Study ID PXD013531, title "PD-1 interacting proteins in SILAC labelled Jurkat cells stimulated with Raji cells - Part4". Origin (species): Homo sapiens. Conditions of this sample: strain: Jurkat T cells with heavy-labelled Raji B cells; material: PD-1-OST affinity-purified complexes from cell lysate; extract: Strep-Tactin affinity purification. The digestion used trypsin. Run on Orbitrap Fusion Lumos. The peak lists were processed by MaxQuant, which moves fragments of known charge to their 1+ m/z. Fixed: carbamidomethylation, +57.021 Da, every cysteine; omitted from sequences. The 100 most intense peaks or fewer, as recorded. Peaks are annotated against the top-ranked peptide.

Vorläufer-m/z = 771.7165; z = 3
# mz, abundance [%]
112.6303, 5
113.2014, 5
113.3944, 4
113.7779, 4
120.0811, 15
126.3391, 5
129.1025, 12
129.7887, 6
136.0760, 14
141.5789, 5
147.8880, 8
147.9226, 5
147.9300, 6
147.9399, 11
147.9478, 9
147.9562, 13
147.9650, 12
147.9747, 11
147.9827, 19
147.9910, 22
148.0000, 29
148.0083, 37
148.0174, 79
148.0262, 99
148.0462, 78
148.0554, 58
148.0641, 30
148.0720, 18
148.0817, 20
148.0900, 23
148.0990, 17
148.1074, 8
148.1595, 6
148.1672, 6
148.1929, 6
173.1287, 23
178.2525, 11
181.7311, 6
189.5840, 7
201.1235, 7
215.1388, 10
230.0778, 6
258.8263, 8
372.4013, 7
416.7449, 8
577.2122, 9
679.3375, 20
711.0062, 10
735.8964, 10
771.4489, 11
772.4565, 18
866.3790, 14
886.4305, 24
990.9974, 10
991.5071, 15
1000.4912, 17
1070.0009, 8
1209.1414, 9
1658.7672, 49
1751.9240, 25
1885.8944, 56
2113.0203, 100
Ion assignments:
136.0760,immonium Y
173.1287,a2+
201.1235,b2+
679.3375,y11++
886.4305,y14++
1000.4912,y7+
1658.7672,y13+
1885.8944,y15+
2113.0203,y17+
Top candidate: TVNLNLWDTAGQEEYDR[Label:13C(6)15N(4)]LR[Label:13C(6)15N(4)] - toss-up
Measured neutral mass: 2312.128 Da